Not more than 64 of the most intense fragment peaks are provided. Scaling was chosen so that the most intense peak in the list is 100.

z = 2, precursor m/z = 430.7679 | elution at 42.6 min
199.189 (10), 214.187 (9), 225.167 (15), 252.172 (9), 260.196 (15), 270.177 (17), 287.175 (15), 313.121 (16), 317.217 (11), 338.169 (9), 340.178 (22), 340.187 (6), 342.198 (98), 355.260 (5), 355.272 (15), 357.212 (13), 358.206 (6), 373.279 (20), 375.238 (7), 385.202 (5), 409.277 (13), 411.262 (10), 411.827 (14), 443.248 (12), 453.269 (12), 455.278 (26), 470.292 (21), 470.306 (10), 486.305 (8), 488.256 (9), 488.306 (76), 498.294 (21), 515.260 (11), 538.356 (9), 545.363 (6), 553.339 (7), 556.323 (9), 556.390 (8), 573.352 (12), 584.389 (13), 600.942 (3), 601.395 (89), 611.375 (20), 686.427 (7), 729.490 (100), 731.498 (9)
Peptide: MKLDIIK
Conf.: fair
Next best: MKLDLIK (speculative)
Ions assigned (best match): 260.196 [y2]; 355.272 [y3-H2O]; 357.212 [internal KLD]; 373.279 [y3]; 470.292 [y4-H2O]; 488.256 [b4]; 488.306 [y4]; 601.395 [y5]; 729.490 [y6]

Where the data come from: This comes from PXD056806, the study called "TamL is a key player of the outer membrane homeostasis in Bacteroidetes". Sample organism: Flavobacterium johnsoniae. Recorded for this sample: medium: CYE medium. Digested with trypsin. Instrument of acquisition: timsTOF Pro.